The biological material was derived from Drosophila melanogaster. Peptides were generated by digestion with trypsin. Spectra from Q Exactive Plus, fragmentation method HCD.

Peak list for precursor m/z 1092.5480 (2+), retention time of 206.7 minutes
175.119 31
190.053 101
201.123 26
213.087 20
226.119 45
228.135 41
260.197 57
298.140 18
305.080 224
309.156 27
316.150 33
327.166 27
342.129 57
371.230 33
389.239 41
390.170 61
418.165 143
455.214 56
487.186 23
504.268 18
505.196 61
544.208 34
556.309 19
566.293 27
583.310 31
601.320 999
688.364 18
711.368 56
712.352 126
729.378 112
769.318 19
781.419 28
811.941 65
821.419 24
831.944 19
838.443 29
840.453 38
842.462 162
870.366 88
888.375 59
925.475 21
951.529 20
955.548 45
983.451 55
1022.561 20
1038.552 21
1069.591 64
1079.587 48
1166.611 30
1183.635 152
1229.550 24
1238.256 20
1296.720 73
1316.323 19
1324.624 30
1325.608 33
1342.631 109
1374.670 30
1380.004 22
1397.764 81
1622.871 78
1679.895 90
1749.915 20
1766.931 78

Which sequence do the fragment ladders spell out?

Precursor m/z = 1092.5480, charge = 2+, neutral mass = 2183.081 Da.

y ladder, read from the C-terminal end, beginning with water plus a proton (19.018):
y2 260.197: +241.179 = possibly K + L/I
y3 389.239: +129.042 = E
y4 504.268: +115.029 = D
y5 601.320: +97.052 = P
y6 729.378: +128.058 = Q
y7 842.462: +113.084 = L/I
y8 955.548: +113.086 = L/I
y9 1069.591: +114.043 = N
y10 1183.635: +114.044 = N
y11 1296.720: +113.085 = L/I
y12 1397.764: +101.044 = T
y14 1622.871: +225.107 = possibly P + Q
y15 1679.895: +57.024 = G
y16 1766.931: +87.036 = S
Taking the last y ion from MH+ leaves 417.16 = an unresolved gap

b ions: N-terminus first, starting mass one proton (1.007):
b1 190.053: +189.046 = M(+15.99) with the terminal +42.01
b2 305.080: +115.027 = D
b3 418.165: +113.085 = L/I
b4 505.196: +87.031 = S
b? 888.375: +383.179 = an unresolved gap
b? 1229.550: +341.175 = an unresolved gap
b? 1342.631: +113.081 = L/I

Reading, N- to C-terminus: [Acetyl]-M[Oxidation]DLSG[225.107]TLNNLLQPDE[241.179] (unresolved stretches are given as masses). Each L may be isoleucine.

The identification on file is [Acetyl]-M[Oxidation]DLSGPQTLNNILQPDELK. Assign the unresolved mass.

PQ accounts for the 225.107 gap (calc. 225.111).
LK accounts for the 241.179 gap (calc. 241.179).
Whole peptide: calculated 2183.078 Da, measured 2183.081.

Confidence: 0.99
Fragment assignments: 260.197 is y2; 389.239 is y3; 504.268 is y4; 601.320 is y5; 729.378 is y6; 842.462 is y7; 955.548 is y8; 1069.591 is y9; 1183.635 is y10; 1296.720 is y11; 1397.764 is y12; 1622.871 is y14; 811.941 is y14^2+; 1679.895 is y15; 840.453 is y15^2+; 1766.931 is y16; 190.053 is b1; 305.080 is b2; 418.165 is b3; 505.196 is b4; 888.375 is b8; 1229.550 is b11; 1342.631 is b12; 371.230 is y3-H2O; 583.310 is y5-H2O; 711.368 is y6-H2O; 712.352 is y6-NH3; 1166.611 is y10-NH3; 831.944 is y15-NH3^2+; 1749.915 is y16-NH3; 487.186 is b4-H2O; 544.208 is b5-H2O; 769.318 is b7-H2O; 870.366 is b8-H2O; 983.451 is b9-H2O; 1324.624 is b12-H2O; 1325.608 is b12-NH3; 390.170 is a3; 201.123 is internal-LS; 213.087 is internal-PD; 226.119 is internal-PQ; 228.135 is internal-LN; 298.140 is internal-DLS-H2O; 309.156 is internal-PQT-H2O; 316.150 is internal-DLS; 327.166 is internal-PQT; 342.129 is internal-PDE; 455.214 is internal-PDEL